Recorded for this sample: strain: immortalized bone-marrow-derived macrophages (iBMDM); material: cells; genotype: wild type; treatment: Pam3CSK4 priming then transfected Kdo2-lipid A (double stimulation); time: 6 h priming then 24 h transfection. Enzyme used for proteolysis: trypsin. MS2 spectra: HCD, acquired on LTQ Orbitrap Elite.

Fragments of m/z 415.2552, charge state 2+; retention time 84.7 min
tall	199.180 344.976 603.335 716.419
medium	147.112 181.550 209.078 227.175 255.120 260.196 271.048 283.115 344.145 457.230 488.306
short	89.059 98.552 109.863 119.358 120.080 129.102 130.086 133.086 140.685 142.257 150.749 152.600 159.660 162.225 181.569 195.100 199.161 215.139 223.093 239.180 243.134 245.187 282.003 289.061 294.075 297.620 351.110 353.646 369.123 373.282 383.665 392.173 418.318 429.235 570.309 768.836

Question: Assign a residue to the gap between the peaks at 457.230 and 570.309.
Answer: Peak-to-peak difference 113.079; matches leucine or isoleucine (L/I), residue mass 113.084.

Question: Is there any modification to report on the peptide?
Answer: None to report.

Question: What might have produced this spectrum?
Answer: ILDDLLK 0.99

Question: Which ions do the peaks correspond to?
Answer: y1 147.11; y2 260.20; y3 373.28; y4 488.31; y5 603.34; y6 716.42; b2 227.18; b4 457.23; b5 570.31; y1-H2O 129.10; y1-NH3 130.09; a2 199.18; a4 429.24; internal LDD 344.15

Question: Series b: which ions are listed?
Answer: b2, b4 and b5.

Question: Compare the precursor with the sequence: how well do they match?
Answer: The theoretical value, m/z 415.2551, yields a relative error of +0.2 ppm.

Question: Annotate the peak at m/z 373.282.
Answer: m/z 373.282, ion y3, the last 3 residues (LLK), charge 1+.